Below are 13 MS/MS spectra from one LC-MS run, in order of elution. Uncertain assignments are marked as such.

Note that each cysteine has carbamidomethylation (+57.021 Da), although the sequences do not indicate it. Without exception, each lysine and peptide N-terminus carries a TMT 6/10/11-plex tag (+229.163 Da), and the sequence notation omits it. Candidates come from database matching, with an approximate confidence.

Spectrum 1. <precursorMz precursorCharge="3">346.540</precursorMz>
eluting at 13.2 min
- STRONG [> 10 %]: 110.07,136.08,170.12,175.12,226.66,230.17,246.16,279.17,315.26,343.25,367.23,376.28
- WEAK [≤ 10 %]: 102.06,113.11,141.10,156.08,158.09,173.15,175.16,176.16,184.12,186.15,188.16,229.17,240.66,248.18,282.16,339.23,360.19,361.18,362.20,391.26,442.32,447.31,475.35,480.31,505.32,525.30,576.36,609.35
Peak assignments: none made
Top candidate: no peptide assigned

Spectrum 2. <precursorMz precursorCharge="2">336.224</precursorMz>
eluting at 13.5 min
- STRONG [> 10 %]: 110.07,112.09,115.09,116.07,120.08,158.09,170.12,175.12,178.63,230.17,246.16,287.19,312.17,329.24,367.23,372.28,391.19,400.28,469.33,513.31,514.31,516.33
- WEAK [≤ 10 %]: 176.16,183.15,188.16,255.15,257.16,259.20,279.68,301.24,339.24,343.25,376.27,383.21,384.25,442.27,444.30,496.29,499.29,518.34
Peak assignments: none made
Top candidate: no peptide assigned

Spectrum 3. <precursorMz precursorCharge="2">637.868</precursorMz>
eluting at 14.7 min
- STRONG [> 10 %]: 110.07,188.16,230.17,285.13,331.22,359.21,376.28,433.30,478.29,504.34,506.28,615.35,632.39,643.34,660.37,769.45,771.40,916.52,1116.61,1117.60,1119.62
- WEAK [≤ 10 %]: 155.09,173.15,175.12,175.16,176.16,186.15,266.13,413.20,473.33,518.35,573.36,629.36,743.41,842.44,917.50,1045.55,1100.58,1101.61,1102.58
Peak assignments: none made
Top candidate: no confident match

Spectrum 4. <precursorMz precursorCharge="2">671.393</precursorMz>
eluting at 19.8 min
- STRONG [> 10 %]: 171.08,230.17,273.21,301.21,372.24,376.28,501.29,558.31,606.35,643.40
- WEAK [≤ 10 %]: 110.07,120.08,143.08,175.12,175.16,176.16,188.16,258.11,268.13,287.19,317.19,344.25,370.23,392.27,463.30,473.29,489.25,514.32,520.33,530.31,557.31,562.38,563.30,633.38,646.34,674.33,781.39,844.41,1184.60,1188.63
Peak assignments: none made
Top candidate: unidentified

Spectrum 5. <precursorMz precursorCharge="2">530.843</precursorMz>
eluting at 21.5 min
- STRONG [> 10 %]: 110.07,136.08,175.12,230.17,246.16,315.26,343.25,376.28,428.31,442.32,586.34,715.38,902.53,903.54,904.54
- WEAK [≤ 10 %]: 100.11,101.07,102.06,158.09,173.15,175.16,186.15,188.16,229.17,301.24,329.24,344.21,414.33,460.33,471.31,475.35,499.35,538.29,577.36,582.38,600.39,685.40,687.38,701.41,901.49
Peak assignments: none made
Top candidate: unassigned

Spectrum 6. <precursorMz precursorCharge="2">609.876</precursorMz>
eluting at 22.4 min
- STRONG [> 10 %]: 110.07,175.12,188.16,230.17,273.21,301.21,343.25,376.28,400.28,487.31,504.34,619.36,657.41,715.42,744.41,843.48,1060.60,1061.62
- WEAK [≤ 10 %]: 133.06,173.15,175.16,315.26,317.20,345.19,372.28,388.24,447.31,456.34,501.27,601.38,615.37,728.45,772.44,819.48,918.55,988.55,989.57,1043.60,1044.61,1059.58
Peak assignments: 230.17 -> intact tag, 376.28 -> y1+, 301.21 -> b1+, 400.28 -> b2+, 273.21 -> a1+, 843.48 -> b6+, 819.48 -> y5+, 918.55 -> y6+, 372.28 -> a2+, 615.37 -> b4+, 728.45 -> b5+
Top candidate: AVQSLDK, probability 0.80

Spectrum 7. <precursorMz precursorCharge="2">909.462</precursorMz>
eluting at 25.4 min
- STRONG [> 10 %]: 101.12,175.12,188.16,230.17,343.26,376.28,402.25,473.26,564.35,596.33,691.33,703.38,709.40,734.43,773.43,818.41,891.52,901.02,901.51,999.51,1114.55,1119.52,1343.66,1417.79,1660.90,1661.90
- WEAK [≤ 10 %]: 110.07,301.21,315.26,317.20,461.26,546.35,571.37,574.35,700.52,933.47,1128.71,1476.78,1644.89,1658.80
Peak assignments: none made
Top candidate: no reliable match
Several fragments fit a peptide of similar m/z: LKGELESSDQVR/2 at m/z 910.02, with 175.12 -> y1+, 402.25 -> y3+, 691.33 -> y6+, 700.52 -> b2+, 933.47 -> y8+, 1119.52 -> y10+, 1128.71 -> b6+, 1417.79 -> b9+, 1476.78 -> y11+

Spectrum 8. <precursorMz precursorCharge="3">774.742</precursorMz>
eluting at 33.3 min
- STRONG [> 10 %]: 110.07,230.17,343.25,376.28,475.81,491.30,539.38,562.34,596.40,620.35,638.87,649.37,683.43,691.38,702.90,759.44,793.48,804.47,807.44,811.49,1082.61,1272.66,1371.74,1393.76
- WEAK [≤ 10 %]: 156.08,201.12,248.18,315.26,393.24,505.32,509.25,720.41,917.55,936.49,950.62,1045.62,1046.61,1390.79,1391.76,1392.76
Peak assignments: none made
Top candidate: unidentified
Several fragments fit a peptide of similar m/z: LPVGSQCSVDLESASGEK/3 at m/z 774.41, with 376.28 -> y1+, 505.32 -> y2+, 539.38 -> b3+, 562.34 -> y3+, 596.40 -> b4+, 649.37 -> y4+, 683.43 -> b5+, 720.41 -> y5+, 807.44 -> y6+, 811.49 -> b6+, 936.49 -> y7+

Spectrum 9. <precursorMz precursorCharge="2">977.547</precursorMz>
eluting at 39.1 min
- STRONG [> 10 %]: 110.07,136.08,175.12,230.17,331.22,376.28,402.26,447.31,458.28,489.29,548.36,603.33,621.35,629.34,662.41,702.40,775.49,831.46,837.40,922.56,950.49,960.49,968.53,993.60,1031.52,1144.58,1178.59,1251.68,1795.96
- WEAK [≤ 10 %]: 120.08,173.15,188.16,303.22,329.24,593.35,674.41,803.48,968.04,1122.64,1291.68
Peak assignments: none made
Top candidate: not identified

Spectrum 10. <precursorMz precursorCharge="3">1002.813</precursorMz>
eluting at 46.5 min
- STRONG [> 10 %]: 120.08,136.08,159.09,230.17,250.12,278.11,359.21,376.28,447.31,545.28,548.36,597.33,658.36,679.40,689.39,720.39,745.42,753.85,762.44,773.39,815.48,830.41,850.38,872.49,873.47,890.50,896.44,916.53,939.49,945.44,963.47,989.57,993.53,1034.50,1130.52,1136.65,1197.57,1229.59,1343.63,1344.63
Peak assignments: 230.17 -> intact tag, 376.28 -> y1+, 136.08 -> immonium Y, 120.08 -> immonium F, 720.39 -> y4+, 1197.57 -> y8+
Top candidate: VYDYYETDEFAIAEYNAPCSK, probability 0.55; alternatively EM[Oxidation]GFGHYEEEESCWEKQK, probability 0.05
Different peptides fit this precursor.
Another precursor seems to contribute: TTEECLAYFGVSETTGLTPDQVK/3 at m/z 1002.19, with 815.48 -> y5+, 850.38 -> b5+, 916.53 -> y6+, 963.47 -> b6+, 1034.50 -> b7+, 1344.63 -> b9+

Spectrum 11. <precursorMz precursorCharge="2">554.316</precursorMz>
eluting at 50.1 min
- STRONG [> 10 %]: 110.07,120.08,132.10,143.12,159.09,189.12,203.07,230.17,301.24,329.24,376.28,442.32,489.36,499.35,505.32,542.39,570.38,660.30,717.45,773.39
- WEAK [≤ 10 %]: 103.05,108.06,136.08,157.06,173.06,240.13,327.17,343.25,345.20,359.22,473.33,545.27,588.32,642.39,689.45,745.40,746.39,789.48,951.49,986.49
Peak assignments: none made
Top candidate: no confident match

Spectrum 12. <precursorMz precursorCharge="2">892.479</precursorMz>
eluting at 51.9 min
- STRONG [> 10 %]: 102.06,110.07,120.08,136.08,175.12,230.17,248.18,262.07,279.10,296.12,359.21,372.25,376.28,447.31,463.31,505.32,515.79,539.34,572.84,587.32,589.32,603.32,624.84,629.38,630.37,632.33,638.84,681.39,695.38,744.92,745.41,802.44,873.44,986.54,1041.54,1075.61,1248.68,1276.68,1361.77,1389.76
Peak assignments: none made
Top candidate: unassigned

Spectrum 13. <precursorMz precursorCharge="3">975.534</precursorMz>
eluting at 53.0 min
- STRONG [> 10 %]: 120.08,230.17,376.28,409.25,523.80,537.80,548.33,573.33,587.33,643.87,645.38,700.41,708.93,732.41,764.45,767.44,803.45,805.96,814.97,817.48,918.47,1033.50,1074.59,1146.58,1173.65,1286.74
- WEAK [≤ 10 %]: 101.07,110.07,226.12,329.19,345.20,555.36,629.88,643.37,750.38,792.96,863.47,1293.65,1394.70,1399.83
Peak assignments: none made
Top candidate: no reliable match

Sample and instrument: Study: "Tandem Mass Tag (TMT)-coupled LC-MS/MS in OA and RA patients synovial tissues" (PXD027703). The biological material was derived from Homo sapiens. Recorded for this sample: run type: fraction series; material: synovial tissue; mixed groups: rheumatoid arthritis pools and osteoarthritis pools; extract: high pH reversed-phase peptide fraction. The sample was digested using trypsin. Fragmentation: HCD; instrument: Q Exactive.